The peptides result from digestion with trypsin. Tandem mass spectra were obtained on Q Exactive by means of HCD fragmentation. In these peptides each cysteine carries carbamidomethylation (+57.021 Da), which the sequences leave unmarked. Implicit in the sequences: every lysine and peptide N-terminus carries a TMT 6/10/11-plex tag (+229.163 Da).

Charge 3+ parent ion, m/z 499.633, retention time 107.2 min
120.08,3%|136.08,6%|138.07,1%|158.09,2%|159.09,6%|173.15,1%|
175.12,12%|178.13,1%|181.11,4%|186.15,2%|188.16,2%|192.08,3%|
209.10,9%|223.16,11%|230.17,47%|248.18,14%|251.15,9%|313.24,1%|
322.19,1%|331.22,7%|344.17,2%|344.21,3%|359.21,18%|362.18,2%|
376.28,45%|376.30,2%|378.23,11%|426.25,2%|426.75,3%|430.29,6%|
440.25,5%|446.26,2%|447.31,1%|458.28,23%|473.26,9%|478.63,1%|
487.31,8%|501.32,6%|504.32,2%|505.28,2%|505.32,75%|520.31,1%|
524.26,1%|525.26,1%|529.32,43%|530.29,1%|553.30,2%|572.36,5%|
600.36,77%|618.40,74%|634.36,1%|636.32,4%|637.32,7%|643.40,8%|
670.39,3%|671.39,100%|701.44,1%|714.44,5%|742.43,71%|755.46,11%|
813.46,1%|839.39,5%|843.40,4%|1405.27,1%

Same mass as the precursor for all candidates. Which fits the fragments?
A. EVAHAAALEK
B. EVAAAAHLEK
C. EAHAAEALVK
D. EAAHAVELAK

Candidate B, EVAAAAHLEK. The number of matched b and y ions is 8 for A, 13 for B, 2 for C and 3 for D.

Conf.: secure, 99%
Explained peaks: {"376.28": "y1", "505.32": "y2", "618.40": "y3", "755.46": "y4", "378.23": "y4²⁺", "520.31": "y8²⁺", "359.21": "b1", "458.28": "b2", "529.32": "b3", "600.36": "b4", "671.39": "b5", "742.43": "b6", "440.25": "b7²⁺", "487.31": "y2-H2O", "331.22": "a1", "430.29": "a2", "501.32": "a3", "572.36": "a4", "643.40": "a5", "714.44": "a6", "181.11": "int AH-CO", "209.10": "int AH", "223.16": "int HL-CO", "251.15": "int HL", "322.19": "int AHL", "230.17": "intact tag"}